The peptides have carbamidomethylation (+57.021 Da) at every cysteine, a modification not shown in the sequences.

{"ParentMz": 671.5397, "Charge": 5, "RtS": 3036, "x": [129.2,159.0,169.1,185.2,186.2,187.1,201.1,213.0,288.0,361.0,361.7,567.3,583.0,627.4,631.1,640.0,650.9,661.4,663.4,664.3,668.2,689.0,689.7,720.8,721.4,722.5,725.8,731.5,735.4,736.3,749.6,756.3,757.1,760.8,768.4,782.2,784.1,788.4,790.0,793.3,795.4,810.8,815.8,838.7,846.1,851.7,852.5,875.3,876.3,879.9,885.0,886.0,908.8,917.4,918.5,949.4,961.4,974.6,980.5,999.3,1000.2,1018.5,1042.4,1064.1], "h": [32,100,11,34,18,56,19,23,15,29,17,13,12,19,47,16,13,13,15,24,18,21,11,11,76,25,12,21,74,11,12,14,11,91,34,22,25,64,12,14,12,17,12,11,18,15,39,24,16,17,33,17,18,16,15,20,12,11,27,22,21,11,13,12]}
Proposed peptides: {"DAETGEVVWKRPVIEGHMGELNGKPSTMTGK": "probable"}
Formula: C144H233N41O47S2 | Calculated monoisotopic mass: 3352.6544 Da | Precursor mass error: +2.3 ppm | Cleavages seen: 6 of 30 | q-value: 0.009 | Precursor neutral mass: 3352.662 Da
Fragment matches: y1-H2O (129.2) | W immonium (159.0) | b2-H2O (169.1) | b2 (187.1) | a3 or y3-NH3 (288.0) | parent-H2O(5+) (668.2) | y7 (721.4) | y7 isotope (722.5) | y22(3+) (790.0) | y24(3+) (885.0) | b18(2+) (1018.5) | y20(2+) (1042.4)

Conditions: Organism: Methylorubrum extorquens PA1. Recorded for this sample: strain: PA1; material: bacterial cells; setting: in planta (Arabidopsis thaliana phyllosphere). Peptides were produced with trypsin as the protease. Spectra were acquired by HCD fragmentation; the instrument was Orbitrap Fusion. The fragment scans are low resolution (about ±0.5 m/z).